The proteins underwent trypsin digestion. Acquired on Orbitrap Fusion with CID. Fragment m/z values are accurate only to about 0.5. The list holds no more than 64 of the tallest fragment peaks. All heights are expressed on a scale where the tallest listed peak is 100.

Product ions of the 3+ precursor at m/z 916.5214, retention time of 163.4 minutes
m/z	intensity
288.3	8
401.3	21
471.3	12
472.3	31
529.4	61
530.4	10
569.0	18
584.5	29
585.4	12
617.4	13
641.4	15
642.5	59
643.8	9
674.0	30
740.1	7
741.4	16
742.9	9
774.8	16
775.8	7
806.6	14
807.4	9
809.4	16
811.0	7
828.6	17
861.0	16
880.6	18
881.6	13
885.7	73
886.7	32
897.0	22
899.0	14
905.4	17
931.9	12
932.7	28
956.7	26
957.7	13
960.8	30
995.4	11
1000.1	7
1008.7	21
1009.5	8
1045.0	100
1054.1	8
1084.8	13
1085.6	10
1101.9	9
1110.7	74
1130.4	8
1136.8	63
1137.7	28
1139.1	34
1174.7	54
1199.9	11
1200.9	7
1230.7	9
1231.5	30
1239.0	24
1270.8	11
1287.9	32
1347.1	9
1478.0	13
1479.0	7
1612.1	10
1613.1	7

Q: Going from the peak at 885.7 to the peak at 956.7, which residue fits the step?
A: The two peaks differ by 71.0; this matches alanine (A), residue mass 71.0.

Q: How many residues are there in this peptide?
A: A total of 27 residues.

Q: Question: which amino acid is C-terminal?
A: R = arginine.

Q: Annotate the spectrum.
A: y2 (288.3), y3 (401.3), b3 (471.3), y4 (472.3), y5 (529.4), y5 isotope (530.4), b10++ (569.0), b4 (584.5), b4 isotope (585.4), b5 (641.4), y6 (642.5), b12++ (674.0), y17++ (806.6), b7 (809.4), y8 (828.6), b16++ (861.0), b8 (880.6), y9 (885.7), y9 isotope (886.7), y10 (956.7), y10 isotope (957.7), b19++ (960.8), b9 (1008.7), b9 isotope (1009.5), y12 (1084.8), y12 isotope (1085.6), b10 (1136.8), b10 isotope (1137.7), y13 (1199.9), y13 isotope (1200.9), b25++ (1230.7), y26++ (1231.5), y14 (1270.8), b13 (1478.0), b13 isotope (1479.0), y17 (1612.1), y17 isotope (1613.1)

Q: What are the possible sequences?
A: (+229.16)-GALLGPAAQQPLMADGAAGSVLGALIR
Probability: 99%